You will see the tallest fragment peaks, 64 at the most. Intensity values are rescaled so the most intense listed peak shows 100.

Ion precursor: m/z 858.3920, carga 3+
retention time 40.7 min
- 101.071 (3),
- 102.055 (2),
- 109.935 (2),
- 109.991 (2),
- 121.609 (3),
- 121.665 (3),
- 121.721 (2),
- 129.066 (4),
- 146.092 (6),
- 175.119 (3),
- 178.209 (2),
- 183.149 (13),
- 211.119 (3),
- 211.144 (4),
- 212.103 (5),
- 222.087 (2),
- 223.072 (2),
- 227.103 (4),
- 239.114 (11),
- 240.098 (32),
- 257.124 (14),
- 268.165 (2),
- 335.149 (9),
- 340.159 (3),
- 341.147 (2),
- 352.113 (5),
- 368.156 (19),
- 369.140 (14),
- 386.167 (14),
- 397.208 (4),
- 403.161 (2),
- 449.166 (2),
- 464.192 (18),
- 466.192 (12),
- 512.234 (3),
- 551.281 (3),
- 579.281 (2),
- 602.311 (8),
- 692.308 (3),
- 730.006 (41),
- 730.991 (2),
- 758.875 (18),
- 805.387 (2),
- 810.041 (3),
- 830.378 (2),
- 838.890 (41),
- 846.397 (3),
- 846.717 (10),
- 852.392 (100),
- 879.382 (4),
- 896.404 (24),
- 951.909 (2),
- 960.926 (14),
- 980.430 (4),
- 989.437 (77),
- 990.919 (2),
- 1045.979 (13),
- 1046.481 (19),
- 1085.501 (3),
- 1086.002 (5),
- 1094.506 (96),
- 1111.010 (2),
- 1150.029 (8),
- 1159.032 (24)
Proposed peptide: QQEPLGEDC(cam)PSELREIIDEC(cam)R
Assignment confidence: 0.99
Modified residues: carbamidomethylation on C9 and carbamidomethylation on C20 | Calculated monoisotopic mass: 2572.1534 Da | Error: +0.3 ppm | Precursor neutral mass: 2572.154 Da
Interpreted peaks:
  175.119 y1
  335.149 y2
  464.192 y3
  692.308 y5
  805.387 y6
  602.311 y9++
  758.875 y12++
  838.890 y13++
  896.404 y14++
  960.926 y15++
  989.437 y16++
  1045.979 y17++
  1094.506 y18++
  730.006 y18+++
  1159.032 y19++
  257.124 b2
  386.167 b3
  830.378 y13-NH3++
  980.430 y16-H2O++
  1085.501 y18-H2O++
  1150.029 y19-H2O++
  239.114 b2-H2O
  240.098 b2-NH3
  368.156 b3-H2O
  369.140 b3-NH3
  466.192 b4-NH3
  579.281 b5-NH3
  879.382 b8-H2O
  1046.481 b18-H2O++
  1111.010 b19-H2O++
  101.071 a1
  852.392 p-H2O+++
  183.149 internal PL-CO
  211.144 internal PL
  227.103 internal EP
  268.165 internal PLG
  397.208 internal EPLG
  512.234 internal PLGED
  102.055 immonium E
  1086.002 y18-H2O++ M+1

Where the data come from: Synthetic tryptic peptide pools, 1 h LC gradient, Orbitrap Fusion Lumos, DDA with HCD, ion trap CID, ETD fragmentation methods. Ions fragmented via HCD. Sample: chemically synthesised peptides.